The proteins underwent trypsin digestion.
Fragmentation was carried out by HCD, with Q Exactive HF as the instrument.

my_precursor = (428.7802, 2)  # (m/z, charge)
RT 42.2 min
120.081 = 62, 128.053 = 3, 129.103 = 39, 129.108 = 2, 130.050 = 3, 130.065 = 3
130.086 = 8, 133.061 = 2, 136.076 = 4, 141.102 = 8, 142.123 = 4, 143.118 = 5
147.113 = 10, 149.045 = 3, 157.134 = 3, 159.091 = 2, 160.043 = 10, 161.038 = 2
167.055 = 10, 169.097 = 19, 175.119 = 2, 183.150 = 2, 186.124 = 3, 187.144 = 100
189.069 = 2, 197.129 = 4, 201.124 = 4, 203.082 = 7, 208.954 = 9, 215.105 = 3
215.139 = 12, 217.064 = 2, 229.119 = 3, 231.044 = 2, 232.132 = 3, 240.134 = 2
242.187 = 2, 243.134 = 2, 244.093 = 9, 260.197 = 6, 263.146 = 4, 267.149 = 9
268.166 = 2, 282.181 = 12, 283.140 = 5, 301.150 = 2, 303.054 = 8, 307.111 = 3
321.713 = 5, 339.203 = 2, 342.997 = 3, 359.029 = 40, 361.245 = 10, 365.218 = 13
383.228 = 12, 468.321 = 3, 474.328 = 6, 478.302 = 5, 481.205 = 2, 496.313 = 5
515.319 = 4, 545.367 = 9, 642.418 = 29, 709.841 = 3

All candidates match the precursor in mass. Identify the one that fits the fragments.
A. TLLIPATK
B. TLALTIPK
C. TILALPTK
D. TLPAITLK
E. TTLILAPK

D (TLPAITLK). Matched ions (b and y): 4 for A, 4 for B, 4 for C, 10 for D and 1 for E.

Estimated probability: 0.99
Labelled peaks:
147.113  y1
260.197  y2
361.245  y3
474.328  y4
545.367  y5
642.418  y6
321.713  y6 2+
215.139  b2
383.228  b4
496.313  b5
129.103  y1-H2O
130.086  y1-NH3
242.187  y2-H2O
197.129  b2-H2O
365.218  b4-H2O
478.302  b5-H2O
187.144  a2
468.321  a5
141.102  int. PA-CO
169.097  int. PA
282.181  int. LPA